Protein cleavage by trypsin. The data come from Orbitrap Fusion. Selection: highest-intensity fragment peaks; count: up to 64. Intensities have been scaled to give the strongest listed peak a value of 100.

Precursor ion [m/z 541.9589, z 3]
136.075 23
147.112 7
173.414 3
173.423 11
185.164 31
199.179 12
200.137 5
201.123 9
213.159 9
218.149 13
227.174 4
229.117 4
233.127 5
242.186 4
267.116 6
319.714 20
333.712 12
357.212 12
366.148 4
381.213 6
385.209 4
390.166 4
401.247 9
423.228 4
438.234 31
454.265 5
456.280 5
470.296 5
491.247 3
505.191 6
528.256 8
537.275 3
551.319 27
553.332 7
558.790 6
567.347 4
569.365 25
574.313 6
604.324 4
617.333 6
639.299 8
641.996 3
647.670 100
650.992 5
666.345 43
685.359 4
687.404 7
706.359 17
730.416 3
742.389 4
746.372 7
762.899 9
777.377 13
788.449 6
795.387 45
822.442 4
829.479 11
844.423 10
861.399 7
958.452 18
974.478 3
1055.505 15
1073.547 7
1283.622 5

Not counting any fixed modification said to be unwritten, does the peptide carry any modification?
No modifications to list.

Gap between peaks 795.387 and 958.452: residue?
The interval measures 163.065 and matches tyrosine (Y), residue mass 163.063.

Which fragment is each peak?
y1 +K (147.112) | y2 +A (218.149) | y3 +Y (381.213) | y4 +G (438.234) | y5 +L (551.319) | y6 +D (666.345) | y7 +E (795.387) | y8 +Y (958.452) | y9 +P (1055.505) | y9 2+ (528.256) | y11 +DL (1283.622) | y12 2+ +K (706.359) | y13 2+ +L (762.899) | b2 +VL (213.159) | b4 +KD (456.280) | b5 +L (569.365) | b6 2+ +P (333.712) | b7 +Y (829.479) | b9 +ED (1073.547) | b9 2+ (537.275) | y2-H2O (200.137) | y2-NH3 (201.123) | y7-H2O (777.377) | a2 (185.164) | int DL (229.117) | int LK (242.186) | int LKD (357.212) | int PYE (390.166) | int KDLP (454.265) | int LKDL (470.296) | int PYED (505.191) | immonium Y (136.075)

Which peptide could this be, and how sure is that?
VLKDLPYEDLGYAK 99%

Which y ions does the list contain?
y1, y2, y3, y4, y5, y6, y7, y8, y9, y11, y12 and y13.

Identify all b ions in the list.
b2, b4, b5, b6, b7 and b9.

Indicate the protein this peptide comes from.
NCAIR mutase (PurE)-related protein (larB, A0AA41FK51, Enterocloster citroniae), residues 23 to 36.

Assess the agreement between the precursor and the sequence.
The deviation from the calculated m/z of 541.9591 is -0.4 ppm.